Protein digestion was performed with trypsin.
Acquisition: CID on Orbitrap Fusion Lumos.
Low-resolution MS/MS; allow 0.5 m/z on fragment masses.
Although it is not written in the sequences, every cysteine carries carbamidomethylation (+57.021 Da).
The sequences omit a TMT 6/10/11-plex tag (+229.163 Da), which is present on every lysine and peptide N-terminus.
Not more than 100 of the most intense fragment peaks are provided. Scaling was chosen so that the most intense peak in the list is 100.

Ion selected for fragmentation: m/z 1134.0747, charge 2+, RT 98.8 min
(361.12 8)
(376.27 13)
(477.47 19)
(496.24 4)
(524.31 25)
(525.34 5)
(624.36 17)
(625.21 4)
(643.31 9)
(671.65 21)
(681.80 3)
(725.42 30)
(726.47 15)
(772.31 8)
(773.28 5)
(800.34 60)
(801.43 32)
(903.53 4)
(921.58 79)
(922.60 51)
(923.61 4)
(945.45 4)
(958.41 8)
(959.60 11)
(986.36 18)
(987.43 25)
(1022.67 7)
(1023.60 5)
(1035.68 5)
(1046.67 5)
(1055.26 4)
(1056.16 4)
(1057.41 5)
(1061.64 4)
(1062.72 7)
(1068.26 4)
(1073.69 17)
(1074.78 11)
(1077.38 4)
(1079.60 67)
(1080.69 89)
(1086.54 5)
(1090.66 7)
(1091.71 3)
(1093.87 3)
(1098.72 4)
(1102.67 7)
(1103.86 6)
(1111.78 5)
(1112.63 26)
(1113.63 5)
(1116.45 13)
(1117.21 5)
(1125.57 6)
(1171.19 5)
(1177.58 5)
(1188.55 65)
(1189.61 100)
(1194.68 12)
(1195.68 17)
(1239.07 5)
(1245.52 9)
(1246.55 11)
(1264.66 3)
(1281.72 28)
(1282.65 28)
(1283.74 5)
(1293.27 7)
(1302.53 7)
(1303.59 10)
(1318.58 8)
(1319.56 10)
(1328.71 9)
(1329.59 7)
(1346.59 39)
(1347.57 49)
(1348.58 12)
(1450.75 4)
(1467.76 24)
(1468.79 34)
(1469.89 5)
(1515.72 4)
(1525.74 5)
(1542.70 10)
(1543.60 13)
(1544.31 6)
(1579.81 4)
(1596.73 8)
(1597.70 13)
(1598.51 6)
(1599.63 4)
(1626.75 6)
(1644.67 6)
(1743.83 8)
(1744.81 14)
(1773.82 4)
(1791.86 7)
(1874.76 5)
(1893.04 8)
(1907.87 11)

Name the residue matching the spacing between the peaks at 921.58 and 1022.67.
Observed 101.09, residue mass 101.05, matched to threonine (T).

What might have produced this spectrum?
MYFEWSDGTPVTFTK, 99%

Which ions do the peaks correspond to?
mz,ion
361.12,b1
376.27,y1
477.47,y2
496.24,a2
524.31,b2
525.34,b2 iso1
624.36,y3
625.21,y3 iso1
643.31,a3
725.42,y4
726.47,y4 iso1
772.31,a4
800.34,b4
801.43,b4 iso1
903.53,y6-H2O
921.58,y6
922.60,y6 iso1
958.41,a5
986.36,b5
1022.67,y7
1023.60,y7 iso1
1061.64,y8-H2O
1073.69,b6
1074.78,b6 iso1
1079.60,y8
1177.58,y9-NH3
1188.55,b7
1194.68,y9
1245.52,b8
1264.66,y10-NH3
1281.72,y10
1282.65,y10 iso1
1318.58,a9
1328.71,b9-H2O
1346.59,b9
1450.75,y11-NH3
1467.76,y11
1525.74,b11-NH3
1542.70,b11
1579.81,y12-NH3
1596.73,y12
1626.75,b12-NH3
1743.83,y13
1773.82,b13-NH3

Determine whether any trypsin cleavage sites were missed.
Zero.

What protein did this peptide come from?
Macrophage mannose receptor 1 (MRC1, P22897), residues 433 to 447.

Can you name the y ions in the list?
y1, y2, y3, y4, y6, y7, y8, y9, y10, y11, y12 and y13.

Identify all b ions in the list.
b1, b2, b4, b5, b6, b7, b8, b9 and b11.